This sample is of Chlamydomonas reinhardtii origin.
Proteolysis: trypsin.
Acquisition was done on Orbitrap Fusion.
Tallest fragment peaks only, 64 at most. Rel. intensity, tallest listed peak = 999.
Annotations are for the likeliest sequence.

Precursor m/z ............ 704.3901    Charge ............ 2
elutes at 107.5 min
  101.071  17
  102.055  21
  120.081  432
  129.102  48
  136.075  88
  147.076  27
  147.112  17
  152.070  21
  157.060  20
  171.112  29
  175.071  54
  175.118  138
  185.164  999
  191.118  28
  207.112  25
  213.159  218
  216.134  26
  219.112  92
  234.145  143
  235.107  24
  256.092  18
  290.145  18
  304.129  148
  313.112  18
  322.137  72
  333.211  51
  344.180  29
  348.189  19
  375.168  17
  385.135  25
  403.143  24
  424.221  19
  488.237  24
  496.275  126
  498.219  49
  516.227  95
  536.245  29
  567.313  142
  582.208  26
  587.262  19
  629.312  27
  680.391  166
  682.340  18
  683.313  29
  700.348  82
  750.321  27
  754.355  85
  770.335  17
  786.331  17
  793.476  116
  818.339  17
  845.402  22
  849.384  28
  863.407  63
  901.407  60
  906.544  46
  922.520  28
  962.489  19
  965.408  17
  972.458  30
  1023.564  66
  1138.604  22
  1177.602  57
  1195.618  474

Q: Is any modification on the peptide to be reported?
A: No, none to report.

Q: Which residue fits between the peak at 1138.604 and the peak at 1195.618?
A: A residue mass of 57.021, that of glycine (G), matches the observed gap of 57.014.

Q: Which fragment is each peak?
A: 147.112 is y1 +K; 234.145 is y2 +S; 333.211 is y3 +V; 496.275 is y4 +Y; 567.313 is y5 +A; 680.391 is y6 +L; 793.476 is y7 +I; 922.520 is y8 +E; 1023.564 is y9 +T; 1138.604 is y10 +D; 1195.618 is y11 +G; 213.159 is b2 +VI; 129.102 is y1-H2O; 216.134 is y2-H2O; 1177.602 is y11-H2O; 185.164 is a2; 171.112 is IG internal; 207.112 is AY-CO internal; 235.107 is AY internal; 344.180 is TEI internal; 348.189 is LAY internal; 403.143 is GDTE internal; 102.055 is imm(E); 136.075 is imm(Y)

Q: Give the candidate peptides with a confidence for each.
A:
1. VIGDTEILAYVSK - almost certain

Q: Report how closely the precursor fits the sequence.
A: With a calculated m/z of 704.3901, the error comes to 0.0 ppm.

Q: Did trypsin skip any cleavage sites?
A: No missed cleavages.

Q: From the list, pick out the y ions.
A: y1, y2, y3, y4, y5, y6, y7, y8, y9, y10 and y11.